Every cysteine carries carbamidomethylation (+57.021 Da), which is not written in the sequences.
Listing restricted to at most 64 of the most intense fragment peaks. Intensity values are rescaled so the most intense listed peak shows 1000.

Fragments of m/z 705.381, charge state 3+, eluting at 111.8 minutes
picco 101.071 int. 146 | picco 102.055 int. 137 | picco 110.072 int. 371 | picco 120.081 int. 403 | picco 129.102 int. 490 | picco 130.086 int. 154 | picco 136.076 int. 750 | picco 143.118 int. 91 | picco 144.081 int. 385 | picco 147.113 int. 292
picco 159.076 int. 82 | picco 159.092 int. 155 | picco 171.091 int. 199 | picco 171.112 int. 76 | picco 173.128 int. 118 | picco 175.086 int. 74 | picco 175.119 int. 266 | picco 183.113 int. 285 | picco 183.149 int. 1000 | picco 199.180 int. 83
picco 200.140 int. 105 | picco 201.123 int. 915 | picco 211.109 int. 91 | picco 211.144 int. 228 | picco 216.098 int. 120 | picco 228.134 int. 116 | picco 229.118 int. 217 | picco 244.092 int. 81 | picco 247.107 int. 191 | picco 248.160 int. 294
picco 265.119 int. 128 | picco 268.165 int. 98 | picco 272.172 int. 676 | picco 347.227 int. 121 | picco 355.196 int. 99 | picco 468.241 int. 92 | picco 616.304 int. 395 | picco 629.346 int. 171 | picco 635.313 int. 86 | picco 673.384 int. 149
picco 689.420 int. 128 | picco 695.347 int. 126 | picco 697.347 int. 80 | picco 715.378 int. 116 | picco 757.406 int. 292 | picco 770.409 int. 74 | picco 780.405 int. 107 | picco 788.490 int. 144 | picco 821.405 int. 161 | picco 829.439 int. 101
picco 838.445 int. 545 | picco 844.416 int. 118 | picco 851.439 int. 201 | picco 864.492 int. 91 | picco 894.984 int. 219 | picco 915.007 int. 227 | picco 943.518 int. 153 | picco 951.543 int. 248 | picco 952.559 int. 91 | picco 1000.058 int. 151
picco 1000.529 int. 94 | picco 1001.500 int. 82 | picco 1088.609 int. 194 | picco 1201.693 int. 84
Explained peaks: internal PI-CO (183.149); a2 (201.123); immonium Y (136.076); y14²⁺ (838.445); y1-H2O (129.102); immonium H (110.072); y2 (248.160); y12-H2O²⁺ (757.406); y1 (147.113); y8 (951.543); internal PI (211.144); y15²⁺ (894.984); b2 (229.118); y9 (1088.609); y16³⁺ (629.346); immonium W (159.092); y1-NH3 (130.086); y16²⁺ (943.518); immonium Q (101.071); y7 (788.490); a1 (102.055); y6 (689.420); y3 (347.227); internal QV (228.134); internal QV-CO (200.140); y14-H2O²⁺ (829.439); internal PIGS (355.196); internal PIG (268.165); internal IG-CO (143.118); b2-H2O (211.109); y10 (1201.693); internal IG (171.112)
First choice: EVPIGSW(ox)QLHYVTLQVTK (0.70)
Observed mass: 2113.121 Da

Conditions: The sample originates from Mus musculus. Experimental condition: genotype: wild type; material: kidney; extract: integral membrane fraction (carbonate-extracted); time: adult. Protease: trypsin.